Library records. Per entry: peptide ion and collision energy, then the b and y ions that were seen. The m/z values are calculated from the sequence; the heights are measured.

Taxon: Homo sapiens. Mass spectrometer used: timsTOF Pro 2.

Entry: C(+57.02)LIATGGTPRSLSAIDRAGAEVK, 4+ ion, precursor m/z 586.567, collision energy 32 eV
274.122 45 b2
365.714 38 y7²⁺
387.206 44 b3
458.243 31 b4
503.282 19 y5
514.271 27 b10²⁺
559.291 54 b5
574.320 41 y6
614.329 46 b12²⁺
730.421 72 y7
785.439 80 y15²⁺
835.963 27 y16²⁺
845.448 27 y8
885.470 28 b17²⁺
892.984 79 y18²⁺
943.508 19 y19²⁺
979.027 100 y20²⁺
1027.535 8 b10
1035.569 7 y21²⁺
1049.539 27 b21²⁺

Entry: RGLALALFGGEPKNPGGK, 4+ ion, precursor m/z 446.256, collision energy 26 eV
261.156 31 y3
349.203 48 y7²⁺
358.208 39 y4
398.251 52 b4
470.746 58 y10²⁺
472.251 31 y5
511.335 40 b5
544.280 45 y11²⁺
582.372 100 b6
600.346 67 y6
600.822 45 y12²⁺
695.456 27 b7
697.399 67 y7
826.442 35 y8
883.463 43 y9
940.485 19 y10
1424.801 4 b14

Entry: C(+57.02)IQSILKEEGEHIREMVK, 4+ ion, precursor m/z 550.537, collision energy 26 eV
456.758 77 y7²⁺
489.213 52 b4
551.284 73 b9²⁺
614.311 32 y10²⁺
662.365 18 y5
678.832 100 y11²⁺
715.381 54 b6
742.880 52 y12²⁺
775.449 42 y6
799.422 50 y13²⁺
899.480 48 y15²⁺
911.959 66 b15²⁺